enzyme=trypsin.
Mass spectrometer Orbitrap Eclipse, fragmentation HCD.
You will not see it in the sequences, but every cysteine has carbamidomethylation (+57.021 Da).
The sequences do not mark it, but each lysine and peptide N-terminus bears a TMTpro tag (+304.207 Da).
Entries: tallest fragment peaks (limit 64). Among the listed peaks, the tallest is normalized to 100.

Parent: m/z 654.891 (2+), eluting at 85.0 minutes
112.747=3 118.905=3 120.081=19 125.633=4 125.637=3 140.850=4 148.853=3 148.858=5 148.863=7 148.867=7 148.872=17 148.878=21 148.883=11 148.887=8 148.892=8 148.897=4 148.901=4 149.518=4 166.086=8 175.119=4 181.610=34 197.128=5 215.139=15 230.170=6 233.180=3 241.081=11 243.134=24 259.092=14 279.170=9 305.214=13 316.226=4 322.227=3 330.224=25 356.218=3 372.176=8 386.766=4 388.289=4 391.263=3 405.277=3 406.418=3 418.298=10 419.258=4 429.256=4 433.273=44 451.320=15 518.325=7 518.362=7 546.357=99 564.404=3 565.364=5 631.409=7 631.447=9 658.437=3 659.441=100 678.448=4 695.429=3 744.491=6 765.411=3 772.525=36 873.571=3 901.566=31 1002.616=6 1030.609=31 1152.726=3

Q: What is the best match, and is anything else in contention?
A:
* QLILEEIF (0.99)

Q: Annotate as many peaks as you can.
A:
Imm-F	120.081
y1	166.086
int LE-28	215.139
int EE-18	241.081
int LE	243.134
int EE	259.092
y2	279.170
tag ion	305.214
int ILE	356.218
int LEE	372.176
a1	405.277
b1	433.273
a2	518.362
b2	546.357
a3	631.447
b3	659.441
b4	772.525
a5	873.571
b5	901.566
a6	1002.616
b6	1030.609

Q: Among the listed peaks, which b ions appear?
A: b1, b2, b3, b4, b5 and b6.

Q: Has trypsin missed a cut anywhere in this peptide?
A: No site was missed.

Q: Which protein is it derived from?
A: Nipped-B-like protein (NIPBL, Q6KC79), residues 1450 to 1457.

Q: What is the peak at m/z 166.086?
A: Peak m/z 166.086 -> y1: the last residue (F), charge 1+.